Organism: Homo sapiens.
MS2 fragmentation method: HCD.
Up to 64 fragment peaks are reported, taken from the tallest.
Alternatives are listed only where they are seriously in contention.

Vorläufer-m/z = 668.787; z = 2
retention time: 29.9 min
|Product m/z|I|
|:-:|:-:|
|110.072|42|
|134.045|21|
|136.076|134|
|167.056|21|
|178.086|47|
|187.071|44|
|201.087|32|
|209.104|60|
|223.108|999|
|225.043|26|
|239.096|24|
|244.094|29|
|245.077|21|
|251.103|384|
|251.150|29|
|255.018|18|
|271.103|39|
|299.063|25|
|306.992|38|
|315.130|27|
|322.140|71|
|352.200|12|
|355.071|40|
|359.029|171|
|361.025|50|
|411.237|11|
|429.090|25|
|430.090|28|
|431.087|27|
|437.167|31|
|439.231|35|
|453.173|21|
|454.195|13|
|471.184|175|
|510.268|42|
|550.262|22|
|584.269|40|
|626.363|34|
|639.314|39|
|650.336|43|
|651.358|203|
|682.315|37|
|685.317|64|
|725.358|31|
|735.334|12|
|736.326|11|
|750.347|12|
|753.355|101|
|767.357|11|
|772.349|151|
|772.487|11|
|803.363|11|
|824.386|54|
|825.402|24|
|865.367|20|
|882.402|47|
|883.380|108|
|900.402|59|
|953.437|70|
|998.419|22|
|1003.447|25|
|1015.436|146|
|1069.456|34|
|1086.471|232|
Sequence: SYADQSTLHAED [secure, 99%]
Species: Homo sapiens | Stretches of unproven order: S1-Y2, A10-E11
Fragment matches:
- a2, 223.11
- b2, 251.10
- y10, 1086.47
- y4, 471.18
- y7, 772.35
- y9, 1015.44
- imm. Y, 136.08
- y8-NH3, 883.38
- b3, 322.14
- y6, 685.32
- HA internal, 209.10
- y8, 900.40
- y8-H2O, 882.40
- AD internal, 187.07
- imm. H, 110.07
- y5, 584.27
- STLH internal, 439.23
- AE internal, 201.09
- b4, 437.17
- DQ internal, 244.09
- LH internal, 251.15
- ADQ internal, 315.13
- b9, 1003.45
- y4-H2O, 453.17
- y2-H2O, 245.08
- y1, 134.05
- TLH internal, 352.20